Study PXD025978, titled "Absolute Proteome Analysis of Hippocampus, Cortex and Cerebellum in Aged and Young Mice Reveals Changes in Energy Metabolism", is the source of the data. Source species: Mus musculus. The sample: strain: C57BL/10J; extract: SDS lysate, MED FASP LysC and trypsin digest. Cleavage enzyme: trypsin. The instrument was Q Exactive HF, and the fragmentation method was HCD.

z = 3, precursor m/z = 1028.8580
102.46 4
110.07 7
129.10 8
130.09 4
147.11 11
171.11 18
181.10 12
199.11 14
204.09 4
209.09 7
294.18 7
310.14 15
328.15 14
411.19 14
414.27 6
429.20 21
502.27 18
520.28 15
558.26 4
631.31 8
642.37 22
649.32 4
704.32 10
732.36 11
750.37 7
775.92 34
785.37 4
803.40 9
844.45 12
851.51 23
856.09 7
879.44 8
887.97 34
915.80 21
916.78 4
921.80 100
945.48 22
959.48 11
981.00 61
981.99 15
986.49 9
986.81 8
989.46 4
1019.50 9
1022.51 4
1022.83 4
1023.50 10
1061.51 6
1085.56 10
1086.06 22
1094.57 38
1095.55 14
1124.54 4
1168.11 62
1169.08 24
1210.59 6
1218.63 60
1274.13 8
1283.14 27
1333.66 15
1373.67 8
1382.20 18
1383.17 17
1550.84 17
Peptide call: (-17.03)-QPIPTETFQVADSHPEVAQRVEPMGPLK (99%)
PTMs: cyclisation to pyroglutamate on the N-terminus; Elemental formula: C137H214N36O43S; Calculated monoisotopic mass: 3083.5386 Da; Precursor mass error: +4.4 ppm; Explained intensity: 76%; Backbone bonds with an ion: 15 of 27; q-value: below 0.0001; Source protein: Semaphorin-7A (Sema7a, Q9QUR8); Species: Mus musculus; Observed mass: 3083.552 Da; Stretches of unproven order: Q1-P2, Q9-V10, P15-E22, P23-M24, G25-L27
Peaks accounted for:
  110.07 Imm-H
  129.10 y1-H2O+
  130.09 y1-NH3+
  147.11 y1+
  171.11 int VA
  181.10 a2+
  199.11 int PT
  209.09 b2+
  294.18 a3+
  310.14 int PTE-H2O
  328.15 int PTE
  414.27 y4+
  429.20 int PTET
  502.27 b5-H2O+
  520.28 b5+
  631.31 b6-H2O+
  642.37 y6+
  649.32 b6+
  704.32 int PTETFQ
  732.36 b7-H2O+
  750.37 b7+
  775.92 y14++
  844.45 y15++
  887.97 y16++
  921.80 y25+++
  945.48 y17++
  981.00 y18++
  1085.56 y20-H2O++
  1086.06 y20-NH3++
  1094.57 y20++
  1168.11 y21++
  1218.63 y22++
  1274.13 y23-H2O++
  1283.14 y23++
  1333.66 y24++
  1373.67 y25-NH3++
  1382.20 y25++
  1550.84 y14+